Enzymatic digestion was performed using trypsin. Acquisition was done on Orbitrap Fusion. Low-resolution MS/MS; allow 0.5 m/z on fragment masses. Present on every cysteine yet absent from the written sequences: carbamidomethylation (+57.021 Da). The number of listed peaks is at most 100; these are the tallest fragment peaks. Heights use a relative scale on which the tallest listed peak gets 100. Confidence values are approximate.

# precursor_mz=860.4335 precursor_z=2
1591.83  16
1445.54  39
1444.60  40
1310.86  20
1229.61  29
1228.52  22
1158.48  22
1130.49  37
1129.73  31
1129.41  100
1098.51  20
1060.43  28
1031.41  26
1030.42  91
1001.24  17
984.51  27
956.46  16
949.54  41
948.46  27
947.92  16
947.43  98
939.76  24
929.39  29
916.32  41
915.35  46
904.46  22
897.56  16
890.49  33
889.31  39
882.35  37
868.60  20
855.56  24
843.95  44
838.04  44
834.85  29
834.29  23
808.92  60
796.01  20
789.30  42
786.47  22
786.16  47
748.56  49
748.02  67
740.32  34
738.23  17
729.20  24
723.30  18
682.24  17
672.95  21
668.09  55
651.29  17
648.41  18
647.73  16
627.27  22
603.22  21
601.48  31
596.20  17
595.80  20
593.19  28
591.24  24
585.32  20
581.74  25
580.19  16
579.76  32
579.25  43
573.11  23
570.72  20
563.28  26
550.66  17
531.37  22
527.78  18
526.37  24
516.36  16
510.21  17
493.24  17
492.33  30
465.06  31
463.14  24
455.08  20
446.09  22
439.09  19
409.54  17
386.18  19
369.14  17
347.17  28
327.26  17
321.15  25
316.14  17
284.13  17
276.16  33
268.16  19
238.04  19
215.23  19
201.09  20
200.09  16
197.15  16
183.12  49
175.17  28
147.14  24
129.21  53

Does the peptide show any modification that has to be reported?
No, there is none to report.

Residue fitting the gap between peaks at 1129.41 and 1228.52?
For a gap of 99.11, the match is valine (V), with residue mass 99.07.

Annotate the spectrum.
175.17 y1 +R, 786.16 y6, 915.35 y7 +E, 1030.42 y8 +D, 1129.41 y9 +V, 1228.52 y10 +V, 1444.60 y12 +SE, 276.16 b2 +KF, 591.24 b5 +SEV, 682.24 y5-NH3, 563.28 a5, 1031.41 y8 13C, 1445.54 y12 13C

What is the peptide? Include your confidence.
KFSEVVDESVYVYR
Est. probability: 99%
Alternative assignments: none close

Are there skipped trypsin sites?
1, on the C-terminal side of K1.

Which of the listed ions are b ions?
b2 and b5.